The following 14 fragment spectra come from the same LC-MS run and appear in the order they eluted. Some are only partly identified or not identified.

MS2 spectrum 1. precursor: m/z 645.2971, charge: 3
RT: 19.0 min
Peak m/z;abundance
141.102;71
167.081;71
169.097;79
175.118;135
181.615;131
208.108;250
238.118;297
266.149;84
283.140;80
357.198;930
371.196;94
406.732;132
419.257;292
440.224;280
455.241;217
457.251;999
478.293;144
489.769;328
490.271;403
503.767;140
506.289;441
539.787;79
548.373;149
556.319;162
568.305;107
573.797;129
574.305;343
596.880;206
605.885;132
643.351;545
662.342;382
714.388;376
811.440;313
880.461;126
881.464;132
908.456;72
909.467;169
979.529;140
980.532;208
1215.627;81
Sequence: (tmtpro)-NSSS(ph)PVS(ph)PASVPGQR [0.70] or (tmtpro)-NSS(ph)SPVS(ph)PASVPGQR [0.25]
Same sequence; the site is what is uncertain.
Fragment ions, assuming the first:
mz,ion
457.25,y(4)
643.35,y(6)
506.29,b(2)
490.27,y(10)-98(2+)
662.34,b(4)-98
714.39,y(7)
811.44,y(8)
419.26,b(1)
440.22,y(4)-17
556.32,y(5)
478.29,a(2)
979.53,y(10)-98
175.12,y(1)
881.46,y(9)-98 13C
880.46,y(9)-98
283.14,PGQ internal
169.10,PA internal
141.10,PA-28 internal

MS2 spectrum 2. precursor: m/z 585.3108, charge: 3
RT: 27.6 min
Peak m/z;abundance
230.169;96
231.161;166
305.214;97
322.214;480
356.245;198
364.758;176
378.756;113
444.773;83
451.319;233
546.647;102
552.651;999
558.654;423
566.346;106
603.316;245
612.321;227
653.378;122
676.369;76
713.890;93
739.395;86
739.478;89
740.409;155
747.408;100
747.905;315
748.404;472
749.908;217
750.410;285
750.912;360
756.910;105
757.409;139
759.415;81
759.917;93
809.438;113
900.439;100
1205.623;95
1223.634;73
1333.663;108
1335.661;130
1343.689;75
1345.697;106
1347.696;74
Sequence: (tmtpro)-RIS(ph)IC(cam)SSDK(tmtpro) [0.99]
Fragment ions:
mz,ion
552.65,precursor-98(3+)
322.21,b(3)-98(2+)
603.32,b(8)-98(2+)
451.32,y(1)
231.16,b(1)(2+)
740.41,y(4)
653.38,y(3)
378.76,b(4)-98(2+)
566.35,y(2)
900.44,y(5)
305.21,whole tag
1205.62,b(8)-98

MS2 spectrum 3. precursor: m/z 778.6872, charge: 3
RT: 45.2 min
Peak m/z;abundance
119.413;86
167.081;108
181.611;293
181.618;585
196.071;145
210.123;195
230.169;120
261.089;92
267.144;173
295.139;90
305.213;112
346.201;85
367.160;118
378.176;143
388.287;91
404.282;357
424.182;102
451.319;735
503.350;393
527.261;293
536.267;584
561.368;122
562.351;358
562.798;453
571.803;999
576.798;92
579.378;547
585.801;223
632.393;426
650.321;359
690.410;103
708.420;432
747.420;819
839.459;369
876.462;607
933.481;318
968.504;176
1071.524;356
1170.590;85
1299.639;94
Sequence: (tmtpro)-VVEDEGS(ph)S(ph)VEMEQK(tmtpro) [0.99]
Fragment ions:
mz,ion
747.42,b(4)
451.32,y(1)
876.46,b(5)
579.38,y(2)
708.42,y(3)
632.39,b(3)
503.35,b(2)
839.46,y(4)
562.35,y(2)-17
404.28,b(1)
933.48,b(6)
968.50,y(5)
561.37,y(2)-18
305.21,whole tag
690.41,y(3)-18
261.09,EM internal
346.20,y(3)-17(2+)

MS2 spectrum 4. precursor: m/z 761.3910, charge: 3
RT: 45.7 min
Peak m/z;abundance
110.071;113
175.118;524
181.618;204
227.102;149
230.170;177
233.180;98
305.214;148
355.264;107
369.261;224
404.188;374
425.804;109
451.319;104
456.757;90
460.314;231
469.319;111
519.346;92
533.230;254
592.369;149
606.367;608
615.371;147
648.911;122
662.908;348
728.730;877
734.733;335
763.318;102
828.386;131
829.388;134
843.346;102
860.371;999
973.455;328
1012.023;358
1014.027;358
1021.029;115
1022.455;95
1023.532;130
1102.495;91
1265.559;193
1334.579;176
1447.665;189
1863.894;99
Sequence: (tmtpro)-K(tmtpro)LS(ph)YEIPTEEGGDR [0.99]
Fragment ions:
mz,ion
860.37,y(8)
728.73,precursor-98(3+)
606.37,b(5)-98(2+)
175.12,y(1)
404.19,y(4)
662.91,b(6)-98(2+)
973.46,y(9)
533.23,y(5)
460.31,b(3)-98(2+)
369.26,b(1)(2+)
1265.56,y(11)
1447.67,y(13)-98
1334.58,y(12)-98
305.21,whole tag
425.80,b(2)(2+)
843.35,y(8)-17
763.32,y(7)
1102.50,y(10)

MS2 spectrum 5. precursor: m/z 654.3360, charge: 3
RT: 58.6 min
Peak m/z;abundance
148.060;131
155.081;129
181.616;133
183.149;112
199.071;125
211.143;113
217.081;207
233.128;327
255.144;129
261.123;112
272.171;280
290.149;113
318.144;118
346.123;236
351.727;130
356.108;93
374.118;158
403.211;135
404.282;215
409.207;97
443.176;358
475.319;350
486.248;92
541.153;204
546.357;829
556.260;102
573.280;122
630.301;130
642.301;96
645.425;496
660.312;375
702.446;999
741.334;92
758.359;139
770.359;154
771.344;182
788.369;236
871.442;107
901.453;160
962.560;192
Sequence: (tmtpro)-VAAVGPYIQSST(ph)MPR [0.85] or (tmtpro)-VAAVGPYIQSS(ph)TMPR [0.10]
Same sequence; the site is what is uncertain.
Fragment ions, assuming the first:
mz,ion
702.45,b(5)
546.36,b(3)
645.43,b(4)
660.31,y(6)-98
475.32,b(2)
233.13,PY-28 internal
272.17,y(2)
788.37,y(7)-98
404.28,b(1)
962.56,b(7)
901.45,y(8)-98
770.36,y(14)-18(2+)
403.21,y(3)
155.08,GP internal
255.14,y(2)-17
573.28,y(5)-98
318.14,GPY internal
261.12,PY internal
486.25,y(4)-98

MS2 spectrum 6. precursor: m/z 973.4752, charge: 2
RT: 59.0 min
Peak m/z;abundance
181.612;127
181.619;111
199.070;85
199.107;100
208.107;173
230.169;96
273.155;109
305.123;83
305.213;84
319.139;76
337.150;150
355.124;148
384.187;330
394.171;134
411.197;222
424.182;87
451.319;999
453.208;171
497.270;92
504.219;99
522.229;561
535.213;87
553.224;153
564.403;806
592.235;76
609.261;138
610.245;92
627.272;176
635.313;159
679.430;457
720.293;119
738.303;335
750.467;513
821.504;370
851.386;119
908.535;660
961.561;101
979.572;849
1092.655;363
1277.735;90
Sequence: (ac)-SSSS(ph)PTGQIASAADIK(tmtpro) [0.65] or (ac)-SS(ph)SSPTGQIASAADIK(tmtpro) [0.15] or (ac)-S(ph)SSSPTGQIASAADIK(tmtpro) [0.10] or (ac)-SSS(ph)SPTGQIASAADIK(tmtpro) [0.05]
Same sequence; the site is what is uncertain.
Fragment ions, assuming the first:
mz,ion
451.32,y(1)
979.57,y(7)
564.40,y(2)
908.54,y(6)
750.47,y(4)
679.43,y(3)
821.50,y(5)
1092.66,y(8)
384.19,PTGQ internal
961.56,y(7)-18
199.11,PT internal
497.27,PTGQI internal
1277.74,y(10)
199.07,b(2)-18
305.21,whole tag

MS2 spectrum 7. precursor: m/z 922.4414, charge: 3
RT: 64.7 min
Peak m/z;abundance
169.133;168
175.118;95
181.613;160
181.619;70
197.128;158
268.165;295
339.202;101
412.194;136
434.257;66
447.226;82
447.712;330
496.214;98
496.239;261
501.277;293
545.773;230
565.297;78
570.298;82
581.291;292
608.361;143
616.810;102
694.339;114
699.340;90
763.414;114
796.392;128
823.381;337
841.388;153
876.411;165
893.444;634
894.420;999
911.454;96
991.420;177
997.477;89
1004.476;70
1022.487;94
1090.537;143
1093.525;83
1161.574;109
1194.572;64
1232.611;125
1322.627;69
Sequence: (tmtpro)-EMEEAPVAALGATAEPPES(ph)PQTR [0.99]
Fragment ions:
mz,ion
894.42,b(5)
893.44,y(8)-98
823.38,b(4)
268.17,APV internal
501.28,y(4)
991.42,y(8)
169.13,PV-28 internal
876.41,b(5)-18
197.13,PV internal
1090.54,b(7)
796.39,y(7)-98
1232.61,b(9)
694.34,b(3)
1161.57,b(8)
339.20,APVA internal
496.21,y(8)(2+)
175.12,y(1)
1022.49,y(9)-98
699.34,y(6)-98
1093.53,y(10)-98
570.30,y(5)-98
447.23,y(8)-98(2+)
565.30,b(2)
1322.63,y(13)-98
434.26,b(1)
1194.57,y(11)-98

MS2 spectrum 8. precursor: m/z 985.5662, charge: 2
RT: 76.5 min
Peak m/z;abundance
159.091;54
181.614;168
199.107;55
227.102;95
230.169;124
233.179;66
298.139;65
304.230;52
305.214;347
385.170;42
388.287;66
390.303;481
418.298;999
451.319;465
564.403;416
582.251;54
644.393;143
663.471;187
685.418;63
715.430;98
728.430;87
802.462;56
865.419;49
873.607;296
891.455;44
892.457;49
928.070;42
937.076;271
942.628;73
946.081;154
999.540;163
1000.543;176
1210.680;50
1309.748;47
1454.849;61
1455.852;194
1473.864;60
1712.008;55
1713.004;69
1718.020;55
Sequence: (tmtpro)-LPEASQS(ph)PLVLK(tmtpro) [0.99]
Fragment ions:
mz,ion
418.30,b(1)
390.30,a(1)
451.32,y(1)
564.40,y(2)
305.21,whole tag
873.61,y(5)
663.47,y(3)
1000.54,b(7)-98 13C
999.54,b(7)-98
644.39,b(3)
715.43,b(4)
227.10,PE internal
942.63,y(6)-98
298.14,PEA internal
1454.85,y(11)-98
802.46,b(5)
199.11,PE-28 internal
385.17,PEAS internal

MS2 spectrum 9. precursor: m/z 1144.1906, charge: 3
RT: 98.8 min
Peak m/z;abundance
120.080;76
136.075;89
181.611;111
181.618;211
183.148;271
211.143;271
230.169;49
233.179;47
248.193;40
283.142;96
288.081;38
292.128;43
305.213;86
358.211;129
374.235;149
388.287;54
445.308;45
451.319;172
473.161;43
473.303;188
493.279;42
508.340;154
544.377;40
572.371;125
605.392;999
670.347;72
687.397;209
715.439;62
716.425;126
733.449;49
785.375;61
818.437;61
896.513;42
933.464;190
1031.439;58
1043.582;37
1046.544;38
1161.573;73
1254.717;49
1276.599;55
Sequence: (tmtpro)-S(ph)VVDMDLDDTDDGDDNAPLFYQPGK(tmtpro) [0.99]
Fragment ions:
mz,ion
605.39,y(3)
211.14,PL internal
183.15,PL-28 internal
687.40,b(4)-98
933.46,b(6)-98
473.30,b(2)-98
451.32,y(1)
508.34,y(2)
358.21,PLF internal
716.43,y(4)-17
572.37,b(3)-98
136.08,immonium Y
305.21,whole tag
120.08,immonium F
1161.57,b(8)-98
670.35,b(3)
715.44,y(4)-18
818.44,b(5)-98
785.38,b(4)
1031.44,b(6)
1276.60,b(9)-98
733.45,y(4)
292.13,YQ internal
896.51,y(5)
288.08,DDG internal
1046.54,b(7)-98
1043.58,y(6)

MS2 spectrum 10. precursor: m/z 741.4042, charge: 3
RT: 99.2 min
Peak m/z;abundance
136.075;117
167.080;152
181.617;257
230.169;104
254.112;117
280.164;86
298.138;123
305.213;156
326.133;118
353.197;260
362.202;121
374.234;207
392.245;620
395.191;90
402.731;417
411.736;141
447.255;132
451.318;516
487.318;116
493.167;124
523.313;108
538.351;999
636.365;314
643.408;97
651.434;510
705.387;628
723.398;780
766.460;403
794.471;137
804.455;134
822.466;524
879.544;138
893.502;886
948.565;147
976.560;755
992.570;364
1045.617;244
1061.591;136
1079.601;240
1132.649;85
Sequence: (tmtpro)-SPFSVAVSPS(ph)LDLSK(tmtpro) [0.99]
Fragment ions:
mz,ion
538.35,y(2)
893.50,b(6)
723.40,b(4)
705.39,b(4)-18
392.25,b(1)
822.47,b(5)
451.32,y(1)
651.43,y(3)
766.46,y(4)
992.57,b(7)
636.37,b(3)
1045.62,y(7)-98
1079.60,b(8)
305.21,whole tag
948.57,y(6)-98
879.54,y(5)
794.47,a(5)
1061.59,b(8)-18
804.46,b(5)-18
493.17,PS(ph)LD internal
523.31,y(7)-98(2+)
1132.65,y(8)-98

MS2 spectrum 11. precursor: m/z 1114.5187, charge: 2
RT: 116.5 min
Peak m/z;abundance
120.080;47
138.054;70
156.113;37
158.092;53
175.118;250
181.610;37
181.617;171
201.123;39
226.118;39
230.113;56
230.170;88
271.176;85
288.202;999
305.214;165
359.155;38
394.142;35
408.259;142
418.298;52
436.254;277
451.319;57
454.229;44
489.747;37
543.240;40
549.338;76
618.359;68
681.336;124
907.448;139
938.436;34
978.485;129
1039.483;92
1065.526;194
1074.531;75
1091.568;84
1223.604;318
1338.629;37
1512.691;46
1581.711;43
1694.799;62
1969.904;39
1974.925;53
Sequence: (tmtpro)-MLS(ph)SSDAITQEFMDLR [0.98]
Fragment ions:
mz,ion
288.20,y(2)
1223.60,y(10)
436.25,b(1)
175.12,y(1)
1065.53,precursor-98(2+)
305.21,whole tag
408.26,a(1)
907.45,b(6)-98
978.49,b(7)-98
681.34,y(5)
1039.48,y(8)
271.18,y(2)-17
1091.57,b(8)-98
549.34,b(2)
618.36,b(3)-98
230.11,TQ internal
158.09,y(1)-17
120.08,immonium F
1512.69,y(13)
1581.71,y(14)-98
359.16,TQE internal
1338.63,y(11)
394.14,FMD internal
938.44,y(7)

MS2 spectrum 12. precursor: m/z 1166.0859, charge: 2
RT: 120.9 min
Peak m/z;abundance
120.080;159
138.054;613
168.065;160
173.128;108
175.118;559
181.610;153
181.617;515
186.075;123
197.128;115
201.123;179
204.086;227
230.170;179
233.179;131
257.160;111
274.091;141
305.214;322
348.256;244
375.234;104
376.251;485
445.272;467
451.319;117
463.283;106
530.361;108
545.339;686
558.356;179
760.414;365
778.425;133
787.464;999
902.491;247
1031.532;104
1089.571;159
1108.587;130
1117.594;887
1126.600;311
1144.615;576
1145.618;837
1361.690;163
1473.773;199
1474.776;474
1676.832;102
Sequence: (tmtpro)-ASLS(ph)DLTDLEDIEGLTVR [0.50] or (tmtpro)-AS(ph)LSDLTDLEDIEGLTVR [0.45] or (tmtpro)-ASLSDLT(ph)DLEDIEGLTVR [0.05]
Same sequence; the site is what is uncertain.
Fragment ions, assuming the first:
mz,ion
787.46,y(7)
545.34,y(5)
1144.62,y(10)
175.12,y(1)
376.25,b(1)
445.27,b(2)-18
760.41,b(5)-98
305.21,whole tag
1126.60,y(10)-18
902.49,y(8)
348.26,a(1)
1473.77,y(13)
201.12,SL internal
558.36,b(3)-18
1089.57,b(8)-98
257.16,y(2)-17
173.13,SL-28 internal
463.28,b(2)
1031.53,y(9)
375.23,y(3)

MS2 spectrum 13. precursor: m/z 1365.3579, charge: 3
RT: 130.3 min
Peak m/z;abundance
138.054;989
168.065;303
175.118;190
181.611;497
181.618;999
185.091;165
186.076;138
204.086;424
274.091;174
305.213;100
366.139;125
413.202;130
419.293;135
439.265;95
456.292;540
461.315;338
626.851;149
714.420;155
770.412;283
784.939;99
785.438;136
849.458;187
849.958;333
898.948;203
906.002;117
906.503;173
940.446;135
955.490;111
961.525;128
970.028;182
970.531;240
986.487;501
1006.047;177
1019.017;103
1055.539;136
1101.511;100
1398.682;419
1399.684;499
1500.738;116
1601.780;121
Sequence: (tmtpro)-RPSSVGELAS(ph)LGQELQAITTATTPSLDSEGQEPALR [0.55] or (tmtpro)-RPSS(ph)VGELASLGQELQAITTATTPSLDSEGQEPALR [0.20] or (tmtpro)-RPS(ph)SVGELASLGQELQAITTATTPSLDSEGQEPALR [0.15]
Same sequence; the site is what is uncertain.
Fragment ions, assuming the first:
mz,ion
456.29,y(4)
986.49,y(9)
1399.68,y(13) 13C
1398.68,y(13)
461.32,b(1)
849.96,b(14)-98(2+) 13C
770.41,y(7)
970.53,b(16)-98(2+) 13C
175.12,y(1)
849.46,b(14)-98(2+)
970.03,b(16)-98(2+)
906.50,b(15)-98(2+) 13C
714.42,b(4)-18
785.44,b(13)-98(2+) 13C
413.20,PSLD internal
906.00,b(15)-98(2+)
1019.02,b(16)(2+)
305.21,whole tag
1101.51,y(10)
784.94,b(13)-98(2+)
439.27,y(4)-17

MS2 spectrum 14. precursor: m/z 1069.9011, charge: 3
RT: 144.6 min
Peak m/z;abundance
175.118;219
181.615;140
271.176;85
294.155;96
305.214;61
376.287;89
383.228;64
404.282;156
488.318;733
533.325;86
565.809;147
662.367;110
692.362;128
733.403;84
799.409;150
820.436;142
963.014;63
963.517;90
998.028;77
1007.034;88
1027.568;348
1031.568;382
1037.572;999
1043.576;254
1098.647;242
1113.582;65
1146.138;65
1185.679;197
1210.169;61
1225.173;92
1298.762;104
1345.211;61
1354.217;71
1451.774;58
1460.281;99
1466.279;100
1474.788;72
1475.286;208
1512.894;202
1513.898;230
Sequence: (tmtpro)-VEEASPGRPSS(ph)VDTLLSPTALIDSILR [0.75] or (tmtpro)-VEEASPGRPS(ph)SVDTLLSPTALIDSILR [0.25]
Same sequence; the site is what is uncertain.
Fragment ions, assuming the first:
mz,ion
488.32,y(4)
1098.65,y(10)
1513.90,y(14) 13C
175.12,y(1)
1512.89,y(14)
1185.68,y(11)
404.28,b(1)
799.41,b(13)-98(2+)
565.81,b(8)(2+)
820.44,b(5)
692.36,b(11)-98(2+)
662.37,b(3)
1298.76,y(12)
963.52,b(16)-98(2+) 13C
376.29,a(1)
533.33,b(2)
271.18,y(2)-17
733.40,b(4)
1113.58,b(8)-17
383.23,PTAL internal
963.01,b(16)-98(2+)
305.21,whole tag

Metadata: Sample from Homo sapiens. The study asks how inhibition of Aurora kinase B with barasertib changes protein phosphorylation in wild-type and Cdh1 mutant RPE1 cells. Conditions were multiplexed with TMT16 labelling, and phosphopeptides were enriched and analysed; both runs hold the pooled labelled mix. Urea lysis, reduction/alkylation, LysC/trypsin digestion, TMT16 labelling, pooling, Fe-NTA phosphopeptide enrichment, StageTip desalting; hrMS2 on Orbitrap Eclipse (flow-through fractionated by basic reverse phase for RTS-SPS-MS3). Sample details: strain: RPE1; material: cells; tmt mix: wild type and Cdh1 mutant, barasertib and untreated. Peptides were produced with trypsin as the protease. Acquisition: HCD on Orbitrap Eclipse.